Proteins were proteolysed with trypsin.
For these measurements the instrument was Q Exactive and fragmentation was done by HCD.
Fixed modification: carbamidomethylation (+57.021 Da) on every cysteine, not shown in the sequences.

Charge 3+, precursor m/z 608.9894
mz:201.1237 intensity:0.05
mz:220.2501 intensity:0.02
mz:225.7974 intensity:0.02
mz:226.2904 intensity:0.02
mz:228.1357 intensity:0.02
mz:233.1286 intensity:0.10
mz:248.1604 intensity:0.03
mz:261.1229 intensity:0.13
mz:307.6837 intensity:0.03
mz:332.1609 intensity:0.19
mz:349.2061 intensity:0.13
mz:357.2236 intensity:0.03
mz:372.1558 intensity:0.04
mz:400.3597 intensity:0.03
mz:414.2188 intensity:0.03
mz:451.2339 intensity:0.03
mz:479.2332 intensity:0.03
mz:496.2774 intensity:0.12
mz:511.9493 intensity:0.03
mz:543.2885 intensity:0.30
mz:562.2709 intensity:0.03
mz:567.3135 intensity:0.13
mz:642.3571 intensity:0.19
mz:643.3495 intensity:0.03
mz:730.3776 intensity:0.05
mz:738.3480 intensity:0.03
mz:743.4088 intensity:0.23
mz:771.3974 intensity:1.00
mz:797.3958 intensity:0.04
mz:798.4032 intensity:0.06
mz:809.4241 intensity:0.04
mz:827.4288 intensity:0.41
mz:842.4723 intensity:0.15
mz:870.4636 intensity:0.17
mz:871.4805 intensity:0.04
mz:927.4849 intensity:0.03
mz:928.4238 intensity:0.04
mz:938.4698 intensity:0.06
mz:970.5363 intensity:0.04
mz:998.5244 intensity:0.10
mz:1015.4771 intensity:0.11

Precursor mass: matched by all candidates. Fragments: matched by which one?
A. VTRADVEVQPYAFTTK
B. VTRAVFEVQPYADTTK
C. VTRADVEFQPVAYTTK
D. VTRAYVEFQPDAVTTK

VTRADVEVQPYAFTTK (A).

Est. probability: 99%
Assignments: {"248.16": "y2", "349.21": "y3", "496.28": "y4", "567.31": "y5", "730.38": "y6", "827.43": "y7", "414.22": "y7++", "201.12": "b2", "357.22": "b3", "543.29": "b5", "642.36": "b6", "771.40": "b7", "870.46": "b8", "998.52": "b9", "809.42": "y7-H2O", "938.47": "y8-NH3", "743.41": "a7", "842.47": "a8", "970.54": "a9", "228.14": "VQ internal", "233.13": "PY-CO internal", "261.12": "PY internal", "332.16": "PYA internal"}